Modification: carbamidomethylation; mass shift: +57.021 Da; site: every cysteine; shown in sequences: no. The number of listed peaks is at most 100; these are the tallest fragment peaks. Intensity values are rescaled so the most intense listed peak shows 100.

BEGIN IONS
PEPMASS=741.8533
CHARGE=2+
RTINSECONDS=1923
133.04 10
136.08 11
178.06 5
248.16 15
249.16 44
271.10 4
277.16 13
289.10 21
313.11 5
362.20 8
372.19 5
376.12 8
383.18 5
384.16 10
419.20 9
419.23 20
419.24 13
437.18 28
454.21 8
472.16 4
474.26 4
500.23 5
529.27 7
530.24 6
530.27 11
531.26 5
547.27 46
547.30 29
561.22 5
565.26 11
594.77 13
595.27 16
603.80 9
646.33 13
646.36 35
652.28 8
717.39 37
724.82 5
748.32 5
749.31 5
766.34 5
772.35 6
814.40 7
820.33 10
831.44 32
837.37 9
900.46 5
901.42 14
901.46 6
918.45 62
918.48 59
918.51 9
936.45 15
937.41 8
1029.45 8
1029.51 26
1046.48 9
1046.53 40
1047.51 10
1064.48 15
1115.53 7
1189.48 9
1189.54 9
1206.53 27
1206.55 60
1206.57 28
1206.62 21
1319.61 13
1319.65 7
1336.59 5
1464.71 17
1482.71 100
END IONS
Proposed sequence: YLCQSNAVQGNTK - 99%
Calculated monoisotopic mass: 1481.6933 Da
Explained intensity: 54%
Bonds covered: 12 of 12
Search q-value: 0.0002
Protein match: HECT-type E3 ubiquitin transferase (D915_007476, A0A4E0RLY9)
Location: 50-62
Protein's organism: Fasciola hepatica
Annotated peaks:
- y11, 1206.55
- y9, 918.48
- y5, 547.27
- a2, 249.16
- y10, 1046.53
- y7, 717.39
- y6, 646.36
- y8, 831.44
- b3, 437.18
- y10-NH3, 1029.51
- int. CQ, 289.10
- y4, 419.23
- y11-NH3^2+, 595.27
- y2, 248.16
- b9, 1064.48
- y11-H2O^2+, 594.77
- b2, 277.16
- Y immonium, 136.08
- b7-NH3, 820.33
- C(cam) immonium, 133.04
- y11-NH3, 1189.54
- b7, 837.37
- b9-H2O, 1046.48
- b5, 652.28
- y3, 362.20
- y12, 1319.65
- y5-H2O, 529.27
- y8-NH3, 814.40
- b6-NH3, 749.31
- int. SNAV, 372.19
- b6-H2O, 748.32
- b12, 1336.59
- y9-H2O, 900.46

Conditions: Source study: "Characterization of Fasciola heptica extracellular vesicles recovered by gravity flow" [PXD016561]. The sample under study is from Fasciola hepatica. Conditions of this sample: material: extracellular vesicles from excretory-secretory products; time: adult stage, 5 h culture; extract: gravity flow dialysis isolation. Protease for the digest: trypsin.